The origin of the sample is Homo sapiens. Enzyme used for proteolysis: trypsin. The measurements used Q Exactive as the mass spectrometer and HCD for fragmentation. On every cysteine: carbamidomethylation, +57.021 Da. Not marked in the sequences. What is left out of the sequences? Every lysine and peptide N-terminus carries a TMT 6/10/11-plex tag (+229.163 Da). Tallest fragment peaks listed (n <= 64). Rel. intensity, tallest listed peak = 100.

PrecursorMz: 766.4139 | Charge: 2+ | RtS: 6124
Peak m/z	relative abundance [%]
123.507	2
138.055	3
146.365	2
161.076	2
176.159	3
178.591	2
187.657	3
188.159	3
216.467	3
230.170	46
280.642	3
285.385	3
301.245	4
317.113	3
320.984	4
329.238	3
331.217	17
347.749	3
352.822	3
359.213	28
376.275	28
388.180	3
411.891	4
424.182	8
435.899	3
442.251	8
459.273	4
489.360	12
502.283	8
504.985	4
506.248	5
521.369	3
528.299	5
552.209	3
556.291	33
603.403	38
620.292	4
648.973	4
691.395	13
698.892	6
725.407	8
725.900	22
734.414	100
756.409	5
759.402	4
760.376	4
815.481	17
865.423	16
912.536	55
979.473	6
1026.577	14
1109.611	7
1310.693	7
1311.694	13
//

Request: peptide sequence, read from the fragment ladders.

The precursor's neutral mass is 1530.813 Da, given m/z 766.4139 and charge 2+.

y ladder (C-terminus first), start = water + proton (19.018):
y1 376.275: +357.257 = K(+229.16)
y2 489.360: +113.085 = L/I
y3 603.403: +114.043 = N
y5 815.481: +212.078 = maybe D + P; order not shown
y6 912.536: +97.055 = P
y7 1026.577: +114.041 = N
Last y ion to whole peptide (MH+): 505.24 = maybe E + M(+15.99), after taking off the terminal +229.16; order not shown

b series, read from the N-terminus, beginning at a proton (1.007):
b1 359.213: +358.206 = E with the terminal +229.16
b2 506.248: +147.035 = M(+15.99)
b3 620.292: +114.044 = N

Result: EM[Oxidation]NP[212.078 Da]NLK, incomplete where a mass is shown. Read L as L or I.

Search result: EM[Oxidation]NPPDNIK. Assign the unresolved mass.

212.078: PD, 212.080 by calculation
The whole peptide comes to 1530.812 Da, against 1530.813 measured.

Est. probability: 0.99
Interpreted peaks:
376.275: y1+
489.360: y2+
603.403: y3+
815.481: y5+
912.536: y6+
1026.577: y7+
359.213: b1+
506.248: b2+
620.292: b3+
1109.611: y8-CH4SO+
442.251: b2-CH4SO+
556.291: b3-CH4SO+
865.423: b6-CH4SO+
979.473: b7-CH4SO+
331.217: a1+
734.414: parent-CH4SO++
424.182: internal-NPPD
230.170: cleaved tag